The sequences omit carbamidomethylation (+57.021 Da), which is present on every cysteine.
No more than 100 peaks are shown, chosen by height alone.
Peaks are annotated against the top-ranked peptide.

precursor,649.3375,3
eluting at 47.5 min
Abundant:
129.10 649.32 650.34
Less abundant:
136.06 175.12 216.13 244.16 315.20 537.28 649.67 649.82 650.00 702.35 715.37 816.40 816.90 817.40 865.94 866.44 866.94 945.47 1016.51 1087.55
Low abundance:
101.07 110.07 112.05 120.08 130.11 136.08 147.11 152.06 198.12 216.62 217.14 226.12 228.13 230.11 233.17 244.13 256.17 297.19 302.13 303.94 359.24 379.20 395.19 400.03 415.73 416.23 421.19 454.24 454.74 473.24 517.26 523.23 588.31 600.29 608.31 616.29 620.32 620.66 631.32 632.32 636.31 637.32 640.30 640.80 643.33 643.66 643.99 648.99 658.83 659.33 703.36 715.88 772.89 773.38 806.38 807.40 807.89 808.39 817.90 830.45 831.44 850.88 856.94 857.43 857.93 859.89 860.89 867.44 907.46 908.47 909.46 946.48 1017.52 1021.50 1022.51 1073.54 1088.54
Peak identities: y1 = 175.12 | y3 = 359.24 | y5 = 588.31 | y6 = 702.35 | y7 = 830.45 | y7^2 = 415.73 | b2 = 216.13 | b3 = 315.20 | b5 = 517.26 | y15-NH3^2 = 807.40 | y16-NH3^2 = 856.94 | b2-H2O = 198.12 | b3-H2O = 297.19 | prec-NH3^3 = 643.33 | int VSD = 302.13 | imm. Q = 101.07 | b2 M+1 = 217.14 | y7^2 M+1 = 416.23 | prec-NH3^3 M+1 = 643.66 | prec-NH3^3 M+2 = 643.99 | y6 M+1 = 703.36 | y15-NH3^2 M+1 = 807.89 | y15-NH3^2 M+2 = 808.39
Putative peptide: SKVSDLTQAANKNNDALR via the M+1 peak (probable)
PTMs: none
Measured neutral mass: 1944.991 Da (M+1 peak)

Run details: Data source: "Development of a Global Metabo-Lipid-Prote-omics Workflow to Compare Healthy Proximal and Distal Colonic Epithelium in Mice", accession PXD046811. This sample is of Mus musculus origin. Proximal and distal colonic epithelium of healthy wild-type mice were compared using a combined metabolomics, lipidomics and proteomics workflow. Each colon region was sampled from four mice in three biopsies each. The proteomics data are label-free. Recorded for this sample: genotype: wild type; health: healthy. Enzymatic digestion was performed using trypsin. Instrument = Q Exactive HF-X; fragmentation = HCD.